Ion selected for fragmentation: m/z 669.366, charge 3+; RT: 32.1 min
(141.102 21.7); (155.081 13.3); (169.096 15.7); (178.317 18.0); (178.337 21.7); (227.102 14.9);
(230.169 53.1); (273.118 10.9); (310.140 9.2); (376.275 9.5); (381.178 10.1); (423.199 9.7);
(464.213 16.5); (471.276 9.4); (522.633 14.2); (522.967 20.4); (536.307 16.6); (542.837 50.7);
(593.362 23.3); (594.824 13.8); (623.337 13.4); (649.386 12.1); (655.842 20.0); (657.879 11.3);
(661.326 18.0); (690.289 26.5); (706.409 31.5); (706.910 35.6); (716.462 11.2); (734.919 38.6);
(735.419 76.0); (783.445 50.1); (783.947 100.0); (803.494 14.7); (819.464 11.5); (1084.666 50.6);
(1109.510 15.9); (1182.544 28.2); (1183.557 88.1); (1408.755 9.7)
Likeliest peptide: AGGSPAPGPETPAISPSK[TMT6plex]R, probability 0.99
Modifications: a TMT 6/10/11-plex tag on K18; Molecular formula: C84[13C]4H145N24[15N]O28; Monoisotopic mass: 2005.0795 Da; Bonds covered: 9 of 18; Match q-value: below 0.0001; Protein: Deoxyuridine 5'-triphosphate nucleotidohydrolase, mitochondrial (DUT, P33316); Measured neutral mass: 2005.076 Da; Residues the ladder does not order: A1-S4, P5-A6, P12-I14, P16-R19
Fragment ions: 230.169 intact tag, 542.837 y8²⁺, 1084.666 y8, 783.445 y13²⁺, 734.919 y12²⁺, 706.910 y11²⁺+i, 706.409 y11²⁺, 593.362 y9²⁺, 803.494 y5, 657.879 y10²⁺, 716.462 y4, 273.118 b4, 381.178 internal-PGPE, 423.199 b6-H2O

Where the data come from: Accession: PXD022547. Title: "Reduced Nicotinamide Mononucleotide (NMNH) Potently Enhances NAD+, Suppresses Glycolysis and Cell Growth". The sample was obtained from Homo sapiens. Sample details: material: cultured cells. Peptides were generated by digestion with trypsin. Fragmentation was carried out by HCD, with Orbitrap Fusion Lumos as the instrument.